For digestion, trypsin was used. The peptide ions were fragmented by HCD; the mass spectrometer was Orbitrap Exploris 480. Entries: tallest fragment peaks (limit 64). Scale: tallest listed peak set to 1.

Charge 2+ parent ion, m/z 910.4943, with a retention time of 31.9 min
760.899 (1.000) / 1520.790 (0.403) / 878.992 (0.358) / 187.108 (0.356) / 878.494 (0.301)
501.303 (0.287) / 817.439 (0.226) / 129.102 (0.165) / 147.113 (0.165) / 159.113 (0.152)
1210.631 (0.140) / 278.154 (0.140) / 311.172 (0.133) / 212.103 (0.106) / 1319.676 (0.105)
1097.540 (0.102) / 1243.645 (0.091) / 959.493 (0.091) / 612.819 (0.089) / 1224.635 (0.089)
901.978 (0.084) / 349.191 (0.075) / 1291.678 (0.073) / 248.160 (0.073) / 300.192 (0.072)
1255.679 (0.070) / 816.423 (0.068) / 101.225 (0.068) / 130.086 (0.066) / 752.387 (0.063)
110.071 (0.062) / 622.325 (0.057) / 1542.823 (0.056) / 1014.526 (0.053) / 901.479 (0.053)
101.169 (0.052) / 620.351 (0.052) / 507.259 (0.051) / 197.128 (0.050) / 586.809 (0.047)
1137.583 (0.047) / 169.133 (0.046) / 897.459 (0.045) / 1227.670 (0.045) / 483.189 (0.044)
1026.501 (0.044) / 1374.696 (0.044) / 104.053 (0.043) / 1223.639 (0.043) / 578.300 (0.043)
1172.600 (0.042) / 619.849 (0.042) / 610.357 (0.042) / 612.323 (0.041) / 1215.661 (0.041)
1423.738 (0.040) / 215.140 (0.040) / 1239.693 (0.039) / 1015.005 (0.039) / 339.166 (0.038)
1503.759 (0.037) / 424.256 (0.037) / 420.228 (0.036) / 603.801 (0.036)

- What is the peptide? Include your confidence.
  SVIPNVLAERYASAAMK (very high)

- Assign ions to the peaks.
  - 104.053: immonium M
- 129.102: y1-H2O
- 130.086: y1-NH3
- 147.113: y1
- 159.113: a2
- 187.108: b2
- 212.103: internal-PN
- 278.154: y2
- 300.192: b3
- 311.172: internal-PNV
- 349.191: y3
- 420.228: y4
- 424.256: internal-VIPN
- 507.259: y5
- 578.300: y6
- 610.357: b6
- 752.387: y14-NH3(2+)
- 760.899: y14(2+)
- 817.439: y15(2+)
- 897.459: y8
- 901.479: parent-H2O(2+)
- 901.978: parent-NH3(2+)
- 1026.501: y9
- 1097.540: y10
- 1210.631: y11
- 1291.678: y12-H2O
- 1423.738: y13
- 1503.759: y14-NH3
- 1520.790: y14
- 1542.823: b15